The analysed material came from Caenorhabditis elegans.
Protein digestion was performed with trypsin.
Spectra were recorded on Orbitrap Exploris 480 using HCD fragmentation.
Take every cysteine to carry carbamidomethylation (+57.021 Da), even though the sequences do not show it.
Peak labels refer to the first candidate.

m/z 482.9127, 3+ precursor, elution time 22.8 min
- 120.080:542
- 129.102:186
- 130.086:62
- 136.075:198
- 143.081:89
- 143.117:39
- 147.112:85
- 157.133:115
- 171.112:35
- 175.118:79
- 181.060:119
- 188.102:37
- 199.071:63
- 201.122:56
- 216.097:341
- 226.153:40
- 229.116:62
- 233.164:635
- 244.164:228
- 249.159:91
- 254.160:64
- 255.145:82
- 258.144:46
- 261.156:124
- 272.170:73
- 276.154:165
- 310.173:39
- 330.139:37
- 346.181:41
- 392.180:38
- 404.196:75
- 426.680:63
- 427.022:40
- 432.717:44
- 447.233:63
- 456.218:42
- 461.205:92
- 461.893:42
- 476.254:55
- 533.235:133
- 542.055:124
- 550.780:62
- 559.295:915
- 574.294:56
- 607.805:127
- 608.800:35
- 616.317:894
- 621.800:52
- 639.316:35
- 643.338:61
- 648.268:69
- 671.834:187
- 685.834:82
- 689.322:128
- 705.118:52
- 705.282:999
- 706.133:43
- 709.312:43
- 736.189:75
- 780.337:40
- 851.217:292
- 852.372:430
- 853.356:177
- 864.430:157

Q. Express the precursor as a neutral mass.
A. With 1.00728 as the proton mass, (m/z − 1.00728) × 3 = 1445.716 Da.

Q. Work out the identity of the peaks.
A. 120.08 imm(F); 136.08 imm(Y); 175.12 y1; 188.10 a2; 199.07 b2-NH3; 216.10 b2; 254.16 y2-H2O; 255.15 y2-NH3; 272.17 y2; 330.14 b3; 432.72 y7(2+); 476.25 y4; 550.78 y9-NH3(2+); 559.30 y9(2+); 607.81 y10-NH3(2+); 616.32 y10(2+); 639.32 y5; 671.83 y11-NH3(2+); 864.43 y7

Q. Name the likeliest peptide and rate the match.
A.
- SQNPRPQYGFPR	firm

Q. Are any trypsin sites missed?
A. Zero missed sites.